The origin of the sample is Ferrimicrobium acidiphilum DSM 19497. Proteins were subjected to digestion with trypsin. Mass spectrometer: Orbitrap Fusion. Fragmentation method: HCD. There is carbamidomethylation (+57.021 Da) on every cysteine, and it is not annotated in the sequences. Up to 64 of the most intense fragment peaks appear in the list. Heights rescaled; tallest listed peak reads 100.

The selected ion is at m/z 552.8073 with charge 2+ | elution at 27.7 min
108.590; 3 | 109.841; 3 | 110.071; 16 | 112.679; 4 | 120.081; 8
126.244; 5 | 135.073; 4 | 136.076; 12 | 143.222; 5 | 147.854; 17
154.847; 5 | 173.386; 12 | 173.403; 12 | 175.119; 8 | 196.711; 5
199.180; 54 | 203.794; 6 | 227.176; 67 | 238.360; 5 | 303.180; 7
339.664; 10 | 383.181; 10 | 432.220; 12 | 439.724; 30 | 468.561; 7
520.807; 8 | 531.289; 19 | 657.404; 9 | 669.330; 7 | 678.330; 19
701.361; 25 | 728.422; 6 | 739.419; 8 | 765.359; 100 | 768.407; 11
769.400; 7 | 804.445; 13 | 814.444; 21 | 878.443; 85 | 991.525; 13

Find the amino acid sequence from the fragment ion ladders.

With a charge of 2+, the precursor at m/z 552.8073 amounts to 1103.600 Da as a neutral molecule.

The y series goes from the C-terminus, and its starting value is water plus a proton (19.018):
y1 175.119: +156.101 = R
y? 303.180: +128.061 = a gap consistent with Q, or A + G
y? 432.220: +129.040 = E
y? 531.289: +99.069 = V
y? 678.330: +147.041 = M(+15.99)
y? 765.359: +87.029 = S
y? 878.443: +113.084 = L/I
y? 991.525: +113.082 = L/I
Subtracting the last y ion from MH+: 113.08 = L/I

The steps fix LLLSM(ox)VE(128.061 Da)R, where a mass stands for residues that they leave open. L = Leu or Ile.

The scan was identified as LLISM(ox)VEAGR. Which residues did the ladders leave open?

AG accounts for the 128.061 gap (calc. 128.059).
Its calculated mass is 1103.601 Da, and the precursor gives 1103.600.

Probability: 0.99
Matched peaks: y1 175.119; y3 303.180; y4 432.220; y5 531.289; y6 678.330; y6 2+ 339.664; y7 765.359; y7 2+ 383.181; y8 878.443; y8 2+ 439.724; y9 991.525; b2 227.176; y7-CH4SO 701.361; y8-CH4SO 814.444; a2 199.180; p-CH4SO 2+ 520.807